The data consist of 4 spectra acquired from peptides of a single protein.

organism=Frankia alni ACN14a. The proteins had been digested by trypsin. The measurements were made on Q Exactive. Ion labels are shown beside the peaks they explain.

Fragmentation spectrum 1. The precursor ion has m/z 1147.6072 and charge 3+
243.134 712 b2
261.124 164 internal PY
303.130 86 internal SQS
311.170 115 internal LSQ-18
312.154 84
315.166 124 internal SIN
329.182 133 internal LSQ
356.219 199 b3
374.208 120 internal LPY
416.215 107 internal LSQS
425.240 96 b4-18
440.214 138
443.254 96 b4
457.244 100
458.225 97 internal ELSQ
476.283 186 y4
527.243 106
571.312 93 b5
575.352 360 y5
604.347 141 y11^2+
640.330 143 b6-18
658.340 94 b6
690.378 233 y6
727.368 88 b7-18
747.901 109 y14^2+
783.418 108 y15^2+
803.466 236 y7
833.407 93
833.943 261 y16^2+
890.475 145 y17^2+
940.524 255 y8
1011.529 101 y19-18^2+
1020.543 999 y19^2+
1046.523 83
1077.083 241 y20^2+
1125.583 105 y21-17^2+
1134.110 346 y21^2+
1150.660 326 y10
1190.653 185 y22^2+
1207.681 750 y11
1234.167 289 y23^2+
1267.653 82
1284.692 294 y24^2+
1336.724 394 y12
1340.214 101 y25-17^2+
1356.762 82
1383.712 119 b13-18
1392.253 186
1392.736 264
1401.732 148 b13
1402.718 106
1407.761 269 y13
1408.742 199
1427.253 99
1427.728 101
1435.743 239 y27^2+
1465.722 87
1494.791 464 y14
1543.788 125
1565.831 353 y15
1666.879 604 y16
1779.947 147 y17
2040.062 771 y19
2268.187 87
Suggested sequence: IELSQSSQTSINLPYITASAEGPLHLDVSLTR (very high)

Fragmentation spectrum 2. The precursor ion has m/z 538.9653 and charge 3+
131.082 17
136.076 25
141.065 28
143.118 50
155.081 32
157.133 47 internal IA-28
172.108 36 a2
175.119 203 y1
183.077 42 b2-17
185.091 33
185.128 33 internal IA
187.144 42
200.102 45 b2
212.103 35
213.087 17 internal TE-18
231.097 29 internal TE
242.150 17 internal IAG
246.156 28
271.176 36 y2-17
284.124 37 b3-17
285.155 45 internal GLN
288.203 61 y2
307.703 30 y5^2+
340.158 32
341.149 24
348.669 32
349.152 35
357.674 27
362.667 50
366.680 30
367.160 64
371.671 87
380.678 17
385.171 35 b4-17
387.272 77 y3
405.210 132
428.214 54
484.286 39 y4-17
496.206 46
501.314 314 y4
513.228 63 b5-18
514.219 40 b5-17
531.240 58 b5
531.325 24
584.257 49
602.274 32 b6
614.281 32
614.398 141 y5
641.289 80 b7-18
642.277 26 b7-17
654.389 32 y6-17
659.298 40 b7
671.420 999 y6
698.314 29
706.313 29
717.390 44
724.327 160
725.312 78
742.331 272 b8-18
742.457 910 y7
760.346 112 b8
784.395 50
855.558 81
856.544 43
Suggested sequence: QATTEAGTIAGLNVLR (very high)

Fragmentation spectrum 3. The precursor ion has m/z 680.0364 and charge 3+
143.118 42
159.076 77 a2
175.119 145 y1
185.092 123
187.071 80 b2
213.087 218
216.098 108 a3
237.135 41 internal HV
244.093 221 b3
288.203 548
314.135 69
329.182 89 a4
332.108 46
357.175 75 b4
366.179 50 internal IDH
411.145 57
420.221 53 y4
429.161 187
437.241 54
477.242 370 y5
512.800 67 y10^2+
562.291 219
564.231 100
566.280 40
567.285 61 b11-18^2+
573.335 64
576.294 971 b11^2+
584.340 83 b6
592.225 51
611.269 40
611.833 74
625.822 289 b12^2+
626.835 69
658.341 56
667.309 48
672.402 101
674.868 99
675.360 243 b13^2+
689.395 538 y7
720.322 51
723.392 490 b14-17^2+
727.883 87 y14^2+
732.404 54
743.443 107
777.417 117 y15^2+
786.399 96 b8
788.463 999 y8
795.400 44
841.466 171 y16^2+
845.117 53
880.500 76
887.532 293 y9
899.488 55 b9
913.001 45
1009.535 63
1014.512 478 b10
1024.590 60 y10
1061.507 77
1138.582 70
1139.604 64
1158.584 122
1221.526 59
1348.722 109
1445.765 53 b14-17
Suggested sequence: DAGIKVSDIDHVVLVGGSTR (very high)

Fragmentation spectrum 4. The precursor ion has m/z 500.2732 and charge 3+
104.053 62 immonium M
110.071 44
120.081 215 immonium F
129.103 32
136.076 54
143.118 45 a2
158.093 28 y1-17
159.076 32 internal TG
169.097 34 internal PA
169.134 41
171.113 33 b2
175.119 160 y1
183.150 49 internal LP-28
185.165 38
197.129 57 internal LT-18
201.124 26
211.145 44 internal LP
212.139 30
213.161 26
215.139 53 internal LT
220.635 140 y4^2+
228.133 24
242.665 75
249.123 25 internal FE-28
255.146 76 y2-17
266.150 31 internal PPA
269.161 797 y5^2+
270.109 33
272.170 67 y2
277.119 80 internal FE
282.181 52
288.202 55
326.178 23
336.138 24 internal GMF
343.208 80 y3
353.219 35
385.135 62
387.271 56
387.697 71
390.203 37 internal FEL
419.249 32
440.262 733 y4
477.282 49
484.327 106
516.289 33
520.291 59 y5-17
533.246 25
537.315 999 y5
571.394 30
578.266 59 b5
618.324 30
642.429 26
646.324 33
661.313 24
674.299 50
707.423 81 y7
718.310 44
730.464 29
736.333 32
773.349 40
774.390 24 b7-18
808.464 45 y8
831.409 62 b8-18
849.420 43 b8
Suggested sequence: LGMFELTGLPPAPR (very high)

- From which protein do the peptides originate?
  Chaperone protein DnaK (dnaK, Q0RBC4).

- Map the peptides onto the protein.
  QATTEAGTIAGLNVLR (128-143), IELSQSSQTSINLPYITASAEGPLHLDVSLTR (243-274), DAGIKVSDIDHVVLVGGSTR (298-317), LGMFELTGLPPAPR (427-440).

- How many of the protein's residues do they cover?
  Coverage by residue: 82 of 609 (13%).